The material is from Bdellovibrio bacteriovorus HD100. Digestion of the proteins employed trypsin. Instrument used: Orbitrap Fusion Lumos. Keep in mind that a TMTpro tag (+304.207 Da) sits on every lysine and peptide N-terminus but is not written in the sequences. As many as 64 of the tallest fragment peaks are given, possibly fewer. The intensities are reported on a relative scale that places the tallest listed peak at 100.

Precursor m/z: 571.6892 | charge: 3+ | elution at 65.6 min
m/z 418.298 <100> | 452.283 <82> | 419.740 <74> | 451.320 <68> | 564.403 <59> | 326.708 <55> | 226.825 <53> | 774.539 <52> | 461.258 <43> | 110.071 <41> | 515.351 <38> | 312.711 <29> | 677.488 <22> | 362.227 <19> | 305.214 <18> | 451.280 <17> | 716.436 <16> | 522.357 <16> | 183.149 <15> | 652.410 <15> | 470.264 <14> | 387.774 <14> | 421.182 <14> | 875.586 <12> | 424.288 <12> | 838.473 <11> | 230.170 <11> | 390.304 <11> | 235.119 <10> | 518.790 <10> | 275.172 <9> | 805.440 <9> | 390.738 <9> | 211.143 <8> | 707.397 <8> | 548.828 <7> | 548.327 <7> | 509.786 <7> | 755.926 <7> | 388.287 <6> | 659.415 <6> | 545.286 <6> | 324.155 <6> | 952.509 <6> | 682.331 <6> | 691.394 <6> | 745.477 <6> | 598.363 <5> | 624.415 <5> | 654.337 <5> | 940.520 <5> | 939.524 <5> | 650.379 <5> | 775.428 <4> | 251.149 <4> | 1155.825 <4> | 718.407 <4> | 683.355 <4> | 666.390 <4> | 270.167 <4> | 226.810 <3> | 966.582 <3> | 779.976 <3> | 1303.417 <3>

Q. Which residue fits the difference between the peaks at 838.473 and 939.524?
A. Subtraction gives 101.051, which matches the residue mass of threonine (T) (101.048).

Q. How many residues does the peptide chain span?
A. It has 10 residues.

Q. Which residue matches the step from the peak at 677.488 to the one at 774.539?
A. The spacing of 97.051 matches proline (P), whose residue mass is 97.053.

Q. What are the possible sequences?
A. LPHADTPLLK [99%]

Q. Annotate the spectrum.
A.
y_1 +K: 451.320
y_2 +L: 564.403
y_3 +L: 677.488
y_4 +P: 774.539
y_4^2: 387.774
y_5 +T: 875.586
b_1 +L: 418.298
b_2 +P: 515.351
b_3 +H: 652.410
b_3^2: 326.708
b_4^2 +A: 362.227
b_5 +D: 838.473
b_5^2: 419.740
b_6 +T: 939.524
b_6^2: 470.264
b_7^2 +P: 518.790
b_6-H2O^2: 461.258
b_7-H2O^2: 509.786
a_1: 390.304
a_3: 624.415
int PL-CO: 183.149
int PL: 211.143
int PH: 235.119
int PHAD: 421.182
imm. H: 110.071
intact tag: 305.214
b_6 13C: 940.520
Apparently also in the isolation window: FPPEPNGYLHLGHAK [z=4] - y_2 522.357, y_3 659.415, y_4 716.436, b_4 775.428, y_6 966.582